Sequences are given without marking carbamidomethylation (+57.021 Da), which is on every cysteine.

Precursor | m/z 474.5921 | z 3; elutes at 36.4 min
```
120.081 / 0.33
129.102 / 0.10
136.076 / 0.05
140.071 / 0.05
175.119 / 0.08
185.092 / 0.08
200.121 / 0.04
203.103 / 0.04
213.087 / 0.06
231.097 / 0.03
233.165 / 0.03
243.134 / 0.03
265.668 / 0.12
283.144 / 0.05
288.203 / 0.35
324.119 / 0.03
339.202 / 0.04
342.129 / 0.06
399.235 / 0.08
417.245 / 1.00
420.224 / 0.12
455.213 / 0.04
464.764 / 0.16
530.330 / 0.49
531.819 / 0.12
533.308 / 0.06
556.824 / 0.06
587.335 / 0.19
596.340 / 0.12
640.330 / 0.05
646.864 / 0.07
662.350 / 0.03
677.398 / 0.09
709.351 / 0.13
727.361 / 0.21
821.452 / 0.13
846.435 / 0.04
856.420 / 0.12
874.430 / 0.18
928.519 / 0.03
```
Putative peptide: ETELKGSFIELR
Match probability: 0.99
Modified residues: none
Elemental formula: C63H104N16O21
Calculated mass: 1420.7562 Da
Mass error: -1.2 ppm
Bond coverage: 9 of 11
Neutral mass: 1420.754 Da
Order not shown by the fragments: L4-K5, G6-S7
Peak identities:
- 120.081: imm F
- 175.119: y_1
- 200.121: y_3-H2O(2+)
- 203.103: a_2
- 213.087: b_2-H2O
- 231.097: b_2
- 243.134: internal EL
- 265.668: y_4(2+)
- 288.203: y_2
- 339.202: y_5(2+)
- 342.129: b_3-H2O
- 399.235: y_3-H2O
- 417.245: y_3
- 420.224: internal KGSF
- 455.213: b_4-H2O
- 530.330: y_4
- 531.819: y_9(2+)
- 587.335: y_10-H2O(2+)
- 596.340: y_10(2+)
- 640.330: b_6-H2O
- 646.864: y_11(2+)
- 677.398: y_5
- 727.361: b_7-H2O
- 821.452: y_7
- 874.430: b_8-H2O

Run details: Recorded for this sample: run type: standard. Fragmentation technique: HCD. The peptides are synthetic standards.